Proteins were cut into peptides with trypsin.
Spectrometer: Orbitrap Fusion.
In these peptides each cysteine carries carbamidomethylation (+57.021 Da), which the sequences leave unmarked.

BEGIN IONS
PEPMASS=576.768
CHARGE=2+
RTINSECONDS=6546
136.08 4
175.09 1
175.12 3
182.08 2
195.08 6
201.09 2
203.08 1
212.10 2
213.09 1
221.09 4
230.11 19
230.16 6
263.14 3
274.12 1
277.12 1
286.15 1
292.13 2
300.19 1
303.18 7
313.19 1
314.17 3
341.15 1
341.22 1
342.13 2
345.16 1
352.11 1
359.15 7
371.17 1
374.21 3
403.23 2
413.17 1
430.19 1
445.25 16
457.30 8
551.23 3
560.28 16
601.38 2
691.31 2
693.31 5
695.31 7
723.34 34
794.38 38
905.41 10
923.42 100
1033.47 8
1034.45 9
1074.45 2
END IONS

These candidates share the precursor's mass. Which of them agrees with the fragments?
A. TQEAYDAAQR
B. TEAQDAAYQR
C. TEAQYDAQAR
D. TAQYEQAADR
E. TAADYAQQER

The peptide is TQEAYDAAQR (A).

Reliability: 99%
Fragment matches:
136.08 → imm Y
175.12 → y1+
201.09 → internal EA
212.10 → b2-H2O+
213.09 → b2-NH3+
230.11 → b2+
286.15 → y2-NH3+
303.18 → y2+
341.15 → b3-H2O+
342.13 → b3-NH3+
359.15 → b3+
374.21 → y3+
413.17 → b4-NH3+
430.19 → b4+
445.25 → y4+
560.28 → y5+
723.34 → y6+
794.38 → y7+
905.41 → y8-H2O+
923.42 → y8+
1033.47 → y9-H2O+
1034.45 → y9-NH3+